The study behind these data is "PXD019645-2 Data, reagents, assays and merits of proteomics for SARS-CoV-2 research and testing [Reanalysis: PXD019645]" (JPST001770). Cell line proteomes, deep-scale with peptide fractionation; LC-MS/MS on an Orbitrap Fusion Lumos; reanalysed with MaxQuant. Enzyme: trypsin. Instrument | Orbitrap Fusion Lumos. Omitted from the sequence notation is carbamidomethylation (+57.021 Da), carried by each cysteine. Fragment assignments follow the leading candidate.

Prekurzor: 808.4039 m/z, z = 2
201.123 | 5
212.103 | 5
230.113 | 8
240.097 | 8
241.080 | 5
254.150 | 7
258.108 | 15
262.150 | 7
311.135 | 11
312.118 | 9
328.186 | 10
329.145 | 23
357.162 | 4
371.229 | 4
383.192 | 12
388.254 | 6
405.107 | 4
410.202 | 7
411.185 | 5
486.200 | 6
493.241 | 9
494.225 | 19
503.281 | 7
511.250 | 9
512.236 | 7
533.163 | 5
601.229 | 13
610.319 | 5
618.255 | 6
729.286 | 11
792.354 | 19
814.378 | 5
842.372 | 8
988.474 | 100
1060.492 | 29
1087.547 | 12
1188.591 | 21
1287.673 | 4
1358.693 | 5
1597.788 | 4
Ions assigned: 388.254 -> y3 +QLK; 503.281 -> y4 +D; 792.354 -> y6 +CE; 988.474 -> y8 +PV; 1087.547 -> y9 +V; 1188.591 -> y10 +T; 1358.693 -> y12 +AV; 258.108 -> b2 +QE; 329.145 -> b3 +A; 371.229 -> y3-NH3; 240.097 -> b2-H2O; 241.080 -> b2-NH3; 311.135 -> b3-H2O; 312.118 -> b3-NH3; 410.202 -> b4-H2O; 411.185 -> b4-NH3; 511.250 -> b5-H2O; 512.236 -> b5-NH3; 610.319 -> b6-H2O; 230.113 -> a2; 201.123 -> VT internal; 405.107 -> CED internal; 486.200 -> PVCE internal; 533.163 -> CEDQ internal; 601.229 -> PVCED internal; 729.286 -> PVCEDQ internal
Interpretation: QEAVTVPVCEDQLK
Confidence in the match: firm, 99%
PTMs: only the fixed ones
Chemical formula: C68H114N18O25S
Mass error: +0.6 ppm
Bond coverage: 8 of 13
Neutral mass: 1614.793 Da